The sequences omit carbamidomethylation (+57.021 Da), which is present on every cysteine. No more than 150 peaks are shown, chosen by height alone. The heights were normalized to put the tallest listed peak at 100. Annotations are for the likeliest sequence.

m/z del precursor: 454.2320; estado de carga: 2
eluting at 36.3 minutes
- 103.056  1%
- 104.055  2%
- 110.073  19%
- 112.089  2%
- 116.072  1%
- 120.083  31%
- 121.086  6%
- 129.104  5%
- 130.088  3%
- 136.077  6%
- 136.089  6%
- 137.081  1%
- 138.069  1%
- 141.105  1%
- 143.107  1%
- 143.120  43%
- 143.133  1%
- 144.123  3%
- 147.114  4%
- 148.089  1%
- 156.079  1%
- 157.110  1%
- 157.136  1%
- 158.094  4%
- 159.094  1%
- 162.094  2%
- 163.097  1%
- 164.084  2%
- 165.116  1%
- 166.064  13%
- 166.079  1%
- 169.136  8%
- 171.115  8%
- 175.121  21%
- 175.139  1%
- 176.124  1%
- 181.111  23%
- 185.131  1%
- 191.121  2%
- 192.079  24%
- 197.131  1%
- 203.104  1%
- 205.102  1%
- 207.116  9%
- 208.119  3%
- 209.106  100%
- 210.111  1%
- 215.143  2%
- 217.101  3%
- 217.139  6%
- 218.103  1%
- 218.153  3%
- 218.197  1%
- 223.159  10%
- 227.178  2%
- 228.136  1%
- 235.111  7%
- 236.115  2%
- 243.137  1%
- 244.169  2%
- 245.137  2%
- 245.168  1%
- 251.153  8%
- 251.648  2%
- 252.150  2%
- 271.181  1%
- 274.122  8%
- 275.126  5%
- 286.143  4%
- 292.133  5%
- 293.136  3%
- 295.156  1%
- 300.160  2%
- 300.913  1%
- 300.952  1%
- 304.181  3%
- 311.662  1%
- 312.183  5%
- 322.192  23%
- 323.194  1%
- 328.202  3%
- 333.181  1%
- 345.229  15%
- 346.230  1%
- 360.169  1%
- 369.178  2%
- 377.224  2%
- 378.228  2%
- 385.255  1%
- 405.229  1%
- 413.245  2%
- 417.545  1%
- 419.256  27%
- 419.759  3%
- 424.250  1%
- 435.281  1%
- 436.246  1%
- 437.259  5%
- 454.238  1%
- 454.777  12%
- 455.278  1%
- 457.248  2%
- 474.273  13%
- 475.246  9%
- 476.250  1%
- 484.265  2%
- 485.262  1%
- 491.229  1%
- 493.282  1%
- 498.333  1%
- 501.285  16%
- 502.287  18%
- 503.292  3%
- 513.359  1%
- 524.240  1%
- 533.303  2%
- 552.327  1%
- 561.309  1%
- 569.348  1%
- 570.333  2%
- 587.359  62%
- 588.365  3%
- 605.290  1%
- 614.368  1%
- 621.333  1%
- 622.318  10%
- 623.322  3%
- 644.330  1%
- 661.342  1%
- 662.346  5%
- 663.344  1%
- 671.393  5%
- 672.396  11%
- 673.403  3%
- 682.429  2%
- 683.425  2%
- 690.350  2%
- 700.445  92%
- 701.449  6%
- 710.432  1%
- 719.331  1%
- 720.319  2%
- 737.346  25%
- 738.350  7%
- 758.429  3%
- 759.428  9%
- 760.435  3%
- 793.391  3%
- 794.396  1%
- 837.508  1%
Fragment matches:
ion	m/z
y1	175.121
y2	312.183
y3	475.246
y4	622.318
y4^2	311.662
y5	737.346
y5^2	369.178
b2	171.115
b3	286.143
y1-H2O	157.110
y1-NH3	158.094
y2-NH3	295.156
y4-NH3	605.290
y5-H2O	719.331
y5-NH3	720.319
y5-H2O^2	360.169
a2	143.120
imm(H)	110.073
imm(R-NH3)	112.089
imm(F)	120.083
imm(Y)	136.077
imm(F) isotope	121.086
imm(Y) isotope	137.081
a2 isotope	144.123
y1 isotope	176.124
y3 isotope	476.250
y4 isotope	623.322
y5 isotope	738.350
First choice: GIDFYHR (very strong)
PTMs: none | Bonds covered: 5 of 6 | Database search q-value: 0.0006 | Stretches of unproven order: G1-I2
Apparently also in the isolation window: FSGLPTQR, charge 2, m/z 453.25; its peaks: b2 235.111, b3 292.133, y4 501.285, y5 614.368, y6 671.393, y7 758.429

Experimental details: Sample conditions: material: bacterial cells; medium: meat simulation medium; time: exponential growth phase. Cleaved with trypsin. Acquired on Q Exactive HF-X with HCD.